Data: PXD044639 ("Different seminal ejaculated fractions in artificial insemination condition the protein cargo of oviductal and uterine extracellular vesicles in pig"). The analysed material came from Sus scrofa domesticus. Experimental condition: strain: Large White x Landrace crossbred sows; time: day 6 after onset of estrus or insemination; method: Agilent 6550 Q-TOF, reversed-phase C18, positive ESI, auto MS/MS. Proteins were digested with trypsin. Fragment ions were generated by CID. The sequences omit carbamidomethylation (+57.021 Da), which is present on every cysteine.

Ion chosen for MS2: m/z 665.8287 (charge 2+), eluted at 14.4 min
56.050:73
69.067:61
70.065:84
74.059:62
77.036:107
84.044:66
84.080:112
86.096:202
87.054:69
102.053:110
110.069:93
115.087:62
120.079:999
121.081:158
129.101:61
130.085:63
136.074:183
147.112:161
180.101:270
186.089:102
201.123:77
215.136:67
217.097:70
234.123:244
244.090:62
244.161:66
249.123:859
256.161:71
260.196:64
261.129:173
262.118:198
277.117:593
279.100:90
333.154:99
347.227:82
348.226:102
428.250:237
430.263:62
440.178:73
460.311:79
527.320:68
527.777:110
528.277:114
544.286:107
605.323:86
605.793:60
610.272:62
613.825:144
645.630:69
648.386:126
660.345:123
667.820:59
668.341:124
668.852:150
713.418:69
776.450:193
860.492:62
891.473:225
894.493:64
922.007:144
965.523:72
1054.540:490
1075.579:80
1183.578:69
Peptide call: FEYDQSTLSLK
Certainty: 0.99
Precursor error: -1.8 ppm; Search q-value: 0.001; Observed mass: 1329.643 Da; Cleavage: one end was not made by the enzyme; Order not shown by the fragments: S6-T7
Ion assignments: 147.112 y1+, 260.196 y2+, 347.227 y3+, 460.311 y4+, 648.386 y6+, 776.450 y7+, 891.473 y8+, 1054.540 y9+, 527.777 y9++, 1183.578 y10+, 277.117 b2+, 440.178 b3+, 129.101 y1-H2O+, 130.085 y1-NH3+, 249.123 a2+, 201.123 internal LS, 215.136 internal TL, 244.090 internal DQ, 74.059 imm T, 84.044 imm E-H2O, 84.080 imm K-NH3, 86.096 imm L/I, 102.053 imm E, 120.079 imm F, 136.074 imm Y, 121.081 imm F 13C, 528.277 y9++ 13C